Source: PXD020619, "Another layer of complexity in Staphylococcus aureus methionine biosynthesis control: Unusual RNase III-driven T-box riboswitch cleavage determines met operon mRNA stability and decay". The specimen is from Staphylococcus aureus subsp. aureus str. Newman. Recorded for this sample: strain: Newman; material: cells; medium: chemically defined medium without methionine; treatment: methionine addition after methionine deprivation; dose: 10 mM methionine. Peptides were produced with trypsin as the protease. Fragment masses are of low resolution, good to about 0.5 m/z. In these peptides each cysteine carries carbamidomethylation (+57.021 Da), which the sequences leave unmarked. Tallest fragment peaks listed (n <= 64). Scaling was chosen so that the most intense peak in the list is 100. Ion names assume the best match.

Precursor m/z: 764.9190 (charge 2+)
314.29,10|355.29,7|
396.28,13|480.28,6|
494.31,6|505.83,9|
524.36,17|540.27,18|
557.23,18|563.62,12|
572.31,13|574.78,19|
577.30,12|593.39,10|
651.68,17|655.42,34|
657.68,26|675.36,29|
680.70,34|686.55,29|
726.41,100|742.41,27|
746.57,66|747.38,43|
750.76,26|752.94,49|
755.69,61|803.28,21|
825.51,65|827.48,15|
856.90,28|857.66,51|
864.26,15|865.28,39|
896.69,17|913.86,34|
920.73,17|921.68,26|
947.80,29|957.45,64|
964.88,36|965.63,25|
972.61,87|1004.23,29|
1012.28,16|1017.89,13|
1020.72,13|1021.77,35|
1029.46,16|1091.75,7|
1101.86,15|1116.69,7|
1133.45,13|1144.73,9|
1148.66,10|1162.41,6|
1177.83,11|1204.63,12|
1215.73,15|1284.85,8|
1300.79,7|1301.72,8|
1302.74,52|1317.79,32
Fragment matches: 314.29 [b3] | 396.28 [y4] | 524.36 [y5] | 540.27 [b5-NH3] | 557.23 [b5] | 655.42 [y6] | 726.41 [y7] | 755.69 [precursor-H2O++] | 825.51 [y8] | 972.61 [y9] | 1116.69 [b10-NH3] | 1204.63 [b11] | 1215.73 [y11] | 1300.79 [b12-NH3] | 1302.74 [y12] | 1317.79 [b12]
Proposed peptide: LLSNEFVAMQALGK(+8.01) (99%)
Formula: C62[13C]6H113N15[15N]2O20S; Intensity explained: 34%; Source protein: Pyrimidine nucleoside transport protein (nupC, A0A0H3K753); Protein positions: 322-335; Protein's organism: Staphylococcus aureus; Order not shown by the fragments: N4-E5, G13-K14